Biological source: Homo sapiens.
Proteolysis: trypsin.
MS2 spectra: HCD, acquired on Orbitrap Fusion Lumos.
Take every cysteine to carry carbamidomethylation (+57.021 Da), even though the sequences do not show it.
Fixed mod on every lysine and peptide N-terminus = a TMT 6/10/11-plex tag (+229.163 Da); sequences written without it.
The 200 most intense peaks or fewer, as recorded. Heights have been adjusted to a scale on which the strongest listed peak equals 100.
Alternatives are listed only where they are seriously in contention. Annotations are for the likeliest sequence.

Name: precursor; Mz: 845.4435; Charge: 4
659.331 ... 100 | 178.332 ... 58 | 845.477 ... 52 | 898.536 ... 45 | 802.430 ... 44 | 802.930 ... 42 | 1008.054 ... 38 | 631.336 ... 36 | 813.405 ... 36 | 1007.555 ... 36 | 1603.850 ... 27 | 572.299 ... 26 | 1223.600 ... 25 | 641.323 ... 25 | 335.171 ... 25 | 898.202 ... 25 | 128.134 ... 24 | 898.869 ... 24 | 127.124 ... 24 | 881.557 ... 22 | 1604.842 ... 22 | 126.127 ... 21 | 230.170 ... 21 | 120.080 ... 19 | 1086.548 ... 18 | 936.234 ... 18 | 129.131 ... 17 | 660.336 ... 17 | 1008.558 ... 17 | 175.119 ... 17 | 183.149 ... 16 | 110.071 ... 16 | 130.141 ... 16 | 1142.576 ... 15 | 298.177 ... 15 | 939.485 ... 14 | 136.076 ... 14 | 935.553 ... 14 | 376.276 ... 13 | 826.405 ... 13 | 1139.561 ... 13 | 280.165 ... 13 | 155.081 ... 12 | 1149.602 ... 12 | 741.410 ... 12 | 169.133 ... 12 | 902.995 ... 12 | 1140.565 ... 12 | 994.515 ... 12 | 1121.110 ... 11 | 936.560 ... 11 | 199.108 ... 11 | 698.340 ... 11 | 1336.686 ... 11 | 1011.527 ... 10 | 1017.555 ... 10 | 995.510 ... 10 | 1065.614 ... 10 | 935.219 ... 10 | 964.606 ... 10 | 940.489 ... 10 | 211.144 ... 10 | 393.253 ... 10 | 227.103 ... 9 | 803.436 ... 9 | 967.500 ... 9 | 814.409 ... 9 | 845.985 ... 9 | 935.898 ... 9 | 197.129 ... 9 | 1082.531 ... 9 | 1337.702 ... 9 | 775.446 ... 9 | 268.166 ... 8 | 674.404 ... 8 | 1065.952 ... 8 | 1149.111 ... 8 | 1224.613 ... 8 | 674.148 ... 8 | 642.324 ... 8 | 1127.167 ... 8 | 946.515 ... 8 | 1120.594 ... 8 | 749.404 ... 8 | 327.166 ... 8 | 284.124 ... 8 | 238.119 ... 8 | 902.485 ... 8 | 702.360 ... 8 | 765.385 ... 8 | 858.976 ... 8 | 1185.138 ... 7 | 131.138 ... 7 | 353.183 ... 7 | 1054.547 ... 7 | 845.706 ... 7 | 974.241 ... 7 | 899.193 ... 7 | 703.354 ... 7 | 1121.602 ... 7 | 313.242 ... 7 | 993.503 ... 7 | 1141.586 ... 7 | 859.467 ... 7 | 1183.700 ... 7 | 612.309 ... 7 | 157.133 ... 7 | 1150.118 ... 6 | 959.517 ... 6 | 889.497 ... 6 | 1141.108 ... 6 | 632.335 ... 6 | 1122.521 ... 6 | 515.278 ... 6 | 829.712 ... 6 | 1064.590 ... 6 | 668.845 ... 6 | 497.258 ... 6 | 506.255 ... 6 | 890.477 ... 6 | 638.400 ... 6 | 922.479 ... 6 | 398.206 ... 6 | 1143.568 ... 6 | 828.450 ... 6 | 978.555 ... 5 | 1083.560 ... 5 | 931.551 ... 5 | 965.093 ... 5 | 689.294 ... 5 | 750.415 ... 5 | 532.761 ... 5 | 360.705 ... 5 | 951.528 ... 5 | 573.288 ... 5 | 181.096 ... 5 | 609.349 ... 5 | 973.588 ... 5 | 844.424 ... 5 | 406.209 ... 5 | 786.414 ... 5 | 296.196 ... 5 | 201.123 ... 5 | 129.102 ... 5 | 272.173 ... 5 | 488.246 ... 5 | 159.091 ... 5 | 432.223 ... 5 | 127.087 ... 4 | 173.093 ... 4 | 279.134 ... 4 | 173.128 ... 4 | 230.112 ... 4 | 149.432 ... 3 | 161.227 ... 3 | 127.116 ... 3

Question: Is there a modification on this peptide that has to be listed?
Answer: No, none to report.

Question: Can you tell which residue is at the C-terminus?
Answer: That is arginine (R).

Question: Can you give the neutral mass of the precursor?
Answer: The value is 3377.745 Da, the product of (m/z − 1.00728) and 4.

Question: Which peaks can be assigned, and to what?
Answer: Imm-H at 110.071 | Imm-F at 120.080 | tag reporter at 126.127 | tag reporter at 127.124 | tag reporter at 128.134 | tag reporter at 129.131 | tag reporter at 130.141 | tag reporter at 131.138 | Imm-W at 159.091 | y1 at 175.119 | int. TAG at 230.112 | intact tag at 230.170 | int. LPG at 268.166 | int. PLS-H2O at 280.165 | int. GPE at 284.124 | int. PLS at 298.177 | int. GPTA at 327.166 | int. PGPT at 353.183 | b5-H2O at 497.258 | b5 at 515.278 | b6 at 572.299 | y9^2 at 612.309 | a7 at 631.336 | a7+i at 632.335 | b7-H2O at 641.323 | b7-H2O+i at 642.324 | b7 at 659.331 | b7+i at 660.336 | y10^2 at 668.845 | y5 at 698.340 | y13^2 at 802.430 | y13^2+i at 802.930 | y13^2+2i at 803.436 | b9 at 813.405 | b9+i at 814.409 | y6 at 826.405 | y14^2 at 858.976 | y15^2 at 902.485 | y7 at 939.485 | y7+i at 940.489 | y29^3 at 993.503 | y17^2 at 1007.555 | y17^2+i at 1008.054 | y17^2+2i at 1008.558 | a12 at 1054.547 | b12 at 1082.531 | y8 at 1086.548 | y19^2 at 1120.594 | b13 at 1139.561 | b13+i at 1140.565 | y20^2 at 1149.111 | y9 at 1223.600 | y9+i at 1224.613 | y10 at 1336.686 | y13 at 1603.850 | y13+i at 1604.842

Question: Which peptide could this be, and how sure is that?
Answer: GGGGGGSPGPTAGPEPLSLPGILHFIQHEWAR
Estimated confidence: very high

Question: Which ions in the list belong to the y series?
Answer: y1, y5, y6, y7, y8, y9, y10, y13, y14, y15, y17, y19, y20 and y29.

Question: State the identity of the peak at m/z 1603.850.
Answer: m/z 1603.850 = y13; the last 13 residues (PGILHFIQHEWAR), charge 1+.

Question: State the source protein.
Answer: Striatin-4 (STRN4, Q9NRL3), residues 47 to 78.

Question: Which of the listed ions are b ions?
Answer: b5, b6, b7, b9, b12 and b13.